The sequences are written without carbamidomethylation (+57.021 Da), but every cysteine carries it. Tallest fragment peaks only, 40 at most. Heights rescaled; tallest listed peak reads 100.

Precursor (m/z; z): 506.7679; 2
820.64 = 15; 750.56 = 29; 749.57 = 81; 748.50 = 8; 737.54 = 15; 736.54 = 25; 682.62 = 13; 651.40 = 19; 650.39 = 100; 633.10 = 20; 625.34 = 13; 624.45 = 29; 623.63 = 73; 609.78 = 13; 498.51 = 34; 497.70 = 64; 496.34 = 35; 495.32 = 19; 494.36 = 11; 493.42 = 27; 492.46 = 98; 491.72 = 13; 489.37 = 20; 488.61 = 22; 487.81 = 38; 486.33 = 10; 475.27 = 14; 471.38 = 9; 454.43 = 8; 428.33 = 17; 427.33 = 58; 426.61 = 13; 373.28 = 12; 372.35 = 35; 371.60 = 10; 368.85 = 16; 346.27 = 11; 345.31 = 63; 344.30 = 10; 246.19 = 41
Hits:
#1 EFIMFVAR [confident]
Modifications: none
Calculated monoisotopic mass: 1011.5212 Da
Error: +0.1 ppm
Matched intensity: 64%
Cleavages seen: 5 of 7
Protein: Uncharacterized protein (SELMODRAFT_166326, D8QX58)
Neutral mass: 1011.521 Da
Stretches of unproven order: E1-F2, A7-R8
Annotation:
- y2+, 246.19
- y3+, 345.31
- y6++, 368.85
- b3-H2O+, 372.35
- b3-H2O+ isotope, 373.28
- y4+, 492.46
- y4+ isotope, 493.42
- prec-H2O++, 497.70
- y5+, 623.63
- y5+ isotope, 624.45
- b5-H2O+, 650.39
- b5-H2O+ isotope, 651.40
- y6+, 736.54
- y6+ isotope, 737.54
- b6-H2O+, 749.57
- b6-H2O+ isotope, 750.56
- b7-H2O+, 820.64

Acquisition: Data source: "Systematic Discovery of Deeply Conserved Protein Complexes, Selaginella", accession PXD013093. This sample is of Selaginella moellendorffii origin. Experimental condition: run type: fraction series; material: green tissue; extract: native protein extract, size exclusion chromatography; fraction: SEC fraction 30. The peptides come from proteins digested with trypsin. The data come from Orbitrap Fusion Lumos. Expect fragment mass errors of up to 0.5 m/z.